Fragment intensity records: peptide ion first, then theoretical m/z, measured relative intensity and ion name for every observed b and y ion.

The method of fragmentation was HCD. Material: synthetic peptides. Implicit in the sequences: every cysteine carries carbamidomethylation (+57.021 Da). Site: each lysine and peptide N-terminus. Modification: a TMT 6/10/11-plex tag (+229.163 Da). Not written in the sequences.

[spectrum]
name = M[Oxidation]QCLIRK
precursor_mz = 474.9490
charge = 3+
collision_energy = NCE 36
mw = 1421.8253
| m/z | 相対強度 | 帰属 |
| ---: | ---: | ---: |
| 266.692 | 5 | y2++ |
| 323.234 | 8 | y3++ |
| 376.276 | 100 | y1+ |
| 377.206 | 5 | b1+ |
| 379.776 | 10 | y4++ |
| 459.791 | 13 | y5++ |
| 505.264 | 13 | b2+ |
| 523.821 | 92 | y6++ |
| 532.377 | 3 | y2+ |
| 665.295 | 18 | b3+ |
| 778.379 | 15 | b4+ |

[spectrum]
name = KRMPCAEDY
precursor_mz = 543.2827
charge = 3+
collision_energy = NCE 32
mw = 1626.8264
| m/z | 相対強度 | 帰属 |
| ---: | ---: | ---: |
| 182.081 | 34 | y1+ |
| 297.108 | 21 | y2+ |
| 372.268 | 8 | b2++ |
| 437.788 | 6 | b3++ |
| 486.315 | 4 | b4++ |
| 566.330 | 9 | b5++ |
| 601.849 | 13 | b6++ |
| 666.370 | 59 | b7++ |
| 723.884 | 100 | b8++ |
| 754.271 | 4 | y6+ |

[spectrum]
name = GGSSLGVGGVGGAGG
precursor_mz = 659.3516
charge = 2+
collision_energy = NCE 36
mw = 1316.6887
| m/z | 相対強度 | 帰属 |
| ---: | ---: | ---: |
| 133.061 | 17 | y2+ |
| 204.098 | 12 | y3+ |
| 261.119 | 5 | y4+ |
| 287.192 | 3 | b1+ |
| 318.141 | 11 | y5+ |
| 344.213 | 2 | b2+ |
| 417.209 | 3 | y6+ |
| 431.245 | 6 | b3+ |
| 474.231 | 2 | y7+ |
| 518.277 | 21 | b4+ |
| 531.252 | 3 | y8+ |
| 631.361 | 30 | b5+ |
| 688.383 | 95 | b6+ |
| 787.451 | 48 | b7+ |
| 844.473 | 29 | b8+ |
| 901.494 | 100 | b9+ |
| 1000.562 | 16 | b10+ |
| 1057.584 | 7 | b11+ |
| 1114.605 | 4 | b12+ |

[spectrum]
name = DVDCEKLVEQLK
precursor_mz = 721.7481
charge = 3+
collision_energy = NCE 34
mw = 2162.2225
| m/z | 相対強度 | 帰属 |
| ---: | ---: | ---: |
| 345.197 | 36 | b1+ |
| 376.276 | 100 | y1+ |
| 444.266 | 19 | b2+ |
| 489.360 | 23 | y2+ |
| 559.292 | 76 | b3+ |
| 617.418 | 32 | y3+ |
| 658.439 | 22 | y7++ |
| 659.857 | 79 | b7++ |
| 709.392 | 65 | b8++ |
| 746.461 | 41 | y4+ |
| 773.913 | 38 | b9++ |
| 802.976 | 97 | y9++ |
| 837.942 | 38 | b10++ |
| 845.529 | 30 | y5+ |
| 860.489 | 27 | y10++ |
| 894.484 | 25 | b11++ |
| 910.024 | 25 | y11++ |
| 958.613 | 21 | y6+ |

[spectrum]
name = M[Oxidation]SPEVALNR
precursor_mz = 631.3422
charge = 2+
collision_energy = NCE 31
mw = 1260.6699
| m/z | 相対強度 | 帰属 |
| ---: | ---: | ---: |
| 175.119 | 50 | y1+ |
| 572.352 | 50 | y5+ |
| 798.447 | 100 | y7+ |
| 885.479 | 50 | y8+ |

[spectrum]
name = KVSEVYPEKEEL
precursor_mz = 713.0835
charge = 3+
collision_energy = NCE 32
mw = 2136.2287
| m/z | 相対強度 | 帰属 |
| ---: | ---: | ---: |
| 132.102 | 2 | y1+ |
| 294.218 | 11 | b1++ |
| 343.752 | 11 | b2++ |
| 387.268 | 14 | b3++ |
| 451.789 | 96 | b4++ |
| 487.274 | 23 | y6++ |
| 501.323 | 100 | b5++ |
| 582.855 | 86 | b6++ |
| 587.428 | 6 | b1+ |
| 631.381 | 2 | b7++ |
| 686.497 | 3 | b2+ |
| 695.903 | 6 | b8++ |
| 747.445 | 18 | y4+ |
| 773.529 | 2 | b3+ |
| 876.488 | 9 | y5+ |
| 902.571 | 13 | b4+ |
| 973.540 | 71 | y6+ |
| 1001.640 | 15 | b5+ |
| 1136.604 | 13 | y7+ |
| 1164.703 | 13 | b6+ |
| 1235.672 | 4 | y8+ |
| 1451.747 | 1 | y10+ |

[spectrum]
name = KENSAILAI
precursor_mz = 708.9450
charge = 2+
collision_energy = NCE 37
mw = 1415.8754
| m/z | 相対強度 | 帰属 |
| ---: | ---: | ---: |
| 132.102 | 3 | y1+ |
| 203.139 | 5 | y2+ |
| 459.276 | 21 | b4++ |
| 494.795 | 100 | b5++ |
| 551.337 | 81 | b6++ |
| 587.428 | 1 | b1+ |
| 607.879 | 35 | b7++ |
| 643.398 | 9 | b8++ |
| 917.546 | 2 | b4+ |
| 988.583 | 7 | b5+ |
| 1101.667 | 4 | b6+ |

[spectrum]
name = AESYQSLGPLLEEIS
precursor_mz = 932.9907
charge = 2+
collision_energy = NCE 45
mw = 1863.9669
| m/z | 相対強度 | 帰属 |
| ---: | ---: | ---: |
| 106.050 | 4 | y1+ |
| 301.207 | 39 | b1+ |
| 430.250 | 47 | b2+ |
| 517.282 | 86 | b3+ |
| 680.345 | 77 | b4+ |
| 808.404 | 100 | b5+ |
| 895.436 | 88 | b6+ |
| 1008.520 | 20 | b7+ |
| 1065.541 | 66 | b8+ |

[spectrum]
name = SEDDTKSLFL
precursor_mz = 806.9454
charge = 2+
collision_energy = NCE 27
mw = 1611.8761
| m/z | 相対強度 | 帰属 |
| ---: | ---: | ---: |
| 279.170 | 2 | y2+ |
| 317.202 | 5 | b1+ |
| 446.245 | 8 | b2+ |
| 561.272 | 29 | b3+ |
| 567.806 | 13 | b6++ |
| 611.322 | 15 | b7++ |
| 667.864 | 65 | b8++ |
| 676.299 | 37 | b4+ |
| 741.398 | 100 | b9++ |
| 777.346 | 3 | b5+ |
| 937.592 | 27 | y6+ |
| 1052.619 | 18 | y7+ |
| 1167.646 | 3 | y8+ |
| 1296.688 | 3 | y9+ |

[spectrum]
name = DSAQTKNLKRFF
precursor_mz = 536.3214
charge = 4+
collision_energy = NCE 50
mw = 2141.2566
| m/z | 相対強度 | 帰属 |
| ---: | ---: | ---: |
| 166.086 | 13 | y1+ |
| 276.176 | 2 | y4+++ |
| 313.155 | 7 | y2+ |
| 345.197 | 97 | b1+ |
| 432.229 | 100 | b2+ |
| 469.256 | 12 | y3+ |
| 503.266 | 78 | b3+ |
| 527.324 | 3 | y6++ |
| 545.319 | 15 | b6++ |
| 547.340 | 2 | y9+++ |
| 558.677 | 2 | b9+++ |
| 602.340 | 17 | b7++ |
| 631.325 | 35 | b4+ |
| 658.882 | 5 | b8++ |
| 732.373 | 12 | b5+ |
| 826.514 | 3 | y4+ |

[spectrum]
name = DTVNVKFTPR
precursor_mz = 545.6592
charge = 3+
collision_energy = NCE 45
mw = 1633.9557
| m/z | 相対強度 | 帰属 |
| ---: | ---: | ---: |
| 175.119 | 58 | y1+ |
| 272.172 | 49 | y2+ |
| 345.197 | 65 | b1+ |
| 373.219 | 10 | y3+ |
| 439.276 | 3 | y5++ |
| 446.245 | 81 | b2+ |
| 488.811 | 3 | y6++ |
| 520.288 | 16 | y4+ |
| 545.313 | 50 | b3+ |
| 545.832 | 6 | y7++ |
| 558.345 | 63 | b6++ |
| 595.366 | 5 | y8++ |
| 631.879 | 12 | b7++ |
| 645.890 | 14 | y9++ |
| 659.356 | 100 | b4+ |
| 682.403 | 3 | b8++ |
| 730.929 | 7 | b9++ |
| 758.425 | 34 | b5+ |
| 877.546 | 5 | y5+ |
| 976.614 | 4 | y6+ |
| 1090.657 | 13 | y7+ |

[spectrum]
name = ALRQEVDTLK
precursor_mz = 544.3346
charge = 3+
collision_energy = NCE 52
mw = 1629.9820
| m/z | 相対強度 | 帰属 |
| ---: | ---: | ---: |
| 285.700 | 34 | b3++ |
| 301.207 | 100 | b1+ |
| 349.729 | 6 | b4++ |
| 376.276 | 69 | y1+ |
| 414.291 | 44 | b2+ |
| 463.785 | 4 | b6++ |
| 489.360 | 18 | y2+ |
| 521.298 | 28 | b7++ |
| 570.393 | 21 | b3+ |
| 571.822 | 1 | b8++ |
| 590.407 | 15 | y3+ |
| 698.451 | 1 | b4+ |
| 705.434 | 7 | y4+ |
| 804.503 | 2 | y5+ |
| 827.494 | 5 | b5+ |
| 926.562 | 2 | b6+ |
| 1041.589 | 9 | b7+ |

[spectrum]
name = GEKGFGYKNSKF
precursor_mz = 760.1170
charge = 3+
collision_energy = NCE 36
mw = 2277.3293
| m/z | 相対強度 | 帰属 |
| ---: | ---: | ---: |
| 287.192 | 32 | b1+ |
| 387.250 | 12 | b3++ |
| 415.760 | 22 | b4++ |
| 416.234 | 60 | b2+ |
| 489.295 | 21 | b5++ |
| 517.805 | 28 | b6++ |
| 523.344 | 38 | y2+ |
| 541.342 | 37 | y5++ |
| 599.337 | 18 | b7++ |
| 610.376 | 69 | y3+ |
| 622.874 | 37 | y6++ |
| 651.385 | 49 | y7++ |
| 724.419 | 100 | y4+ |
| 724.919 | 15 | y8++ |
| 753.429 | 54 | y9++ |
| 773.492 | 49 | b3+ |
| 777.966 | 85 | b8++ |
| 830.514 | 18 | b4+ |
| 834.987 | 57 | b9++ |
| 878.503 | 22 | b10++ |
| 932.058 | 54 | y10++ |
| 977.582 | 25 | b5+ |
| 996.580 | 18 | y11++ |
| 1034.604 | 21 | b6+ |
| 1081.677 | 22 | y5+ |
| 1197.667 | 25 | b7+ |
| 1244.740 | 10 | y6+ |
| 1301.762 | 15 | y7+ |
| 1505.852 | 15 | y9+ |

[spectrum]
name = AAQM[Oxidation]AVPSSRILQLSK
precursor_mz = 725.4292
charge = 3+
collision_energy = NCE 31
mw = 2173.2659
| m/z | 相対強度 | 帰属 |
| ---: | ---: | ---: |
| 301.207 | 33 | b1+ |
| 372.244 | 33 | b2+ |
| 463.308 | 33 | y2+ |
| 679.422 | 100 | y10++ |
| 764.475 | 33 | y12++ |
| 817.444 | 67 | b6+ |
| 937.540 | 33 | y15++ |